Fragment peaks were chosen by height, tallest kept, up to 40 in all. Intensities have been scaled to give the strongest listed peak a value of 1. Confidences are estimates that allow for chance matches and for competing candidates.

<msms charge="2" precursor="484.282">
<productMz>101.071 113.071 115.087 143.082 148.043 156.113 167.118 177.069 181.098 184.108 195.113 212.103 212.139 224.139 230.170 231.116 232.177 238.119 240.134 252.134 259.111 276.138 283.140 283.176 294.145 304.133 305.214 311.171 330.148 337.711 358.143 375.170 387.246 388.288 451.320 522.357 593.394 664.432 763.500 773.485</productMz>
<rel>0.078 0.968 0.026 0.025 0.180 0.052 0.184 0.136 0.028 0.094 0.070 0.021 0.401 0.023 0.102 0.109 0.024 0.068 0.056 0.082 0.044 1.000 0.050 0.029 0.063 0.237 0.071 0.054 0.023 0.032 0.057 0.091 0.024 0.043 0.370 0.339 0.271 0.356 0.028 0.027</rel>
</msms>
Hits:
1) TAMAAAK[TMTpro] - 90%
Formula: C35[13C]7H75N9[15N]2O12S | Matched intensity: 47% | Bond coverage: 4 of 6 | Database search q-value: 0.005 | Source protein: Large ribosomal subunit protein eL24 (RPL24, P83731) | Residues: 125-131 | Neutral mass: 966.549 Da
Ion assignments: y1 at 451.320, y2 at 522.357, y3 at 593.394, y4 at 664.432, b3 at 304.133, b4 at 375.170, a3 at 276.138, int. AA-CO at 115.087, int. AA at 143.082, intact tag at 305.214

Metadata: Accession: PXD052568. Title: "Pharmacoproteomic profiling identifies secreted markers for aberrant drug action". The sample was obtained from Homo sapiens. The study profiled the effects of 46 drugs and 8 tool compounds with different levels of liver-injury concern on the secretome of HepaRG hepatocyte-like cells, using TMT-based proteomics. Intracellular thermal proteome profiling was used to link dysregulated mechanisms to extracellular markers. Proteins were subjected to digestion with trypsin.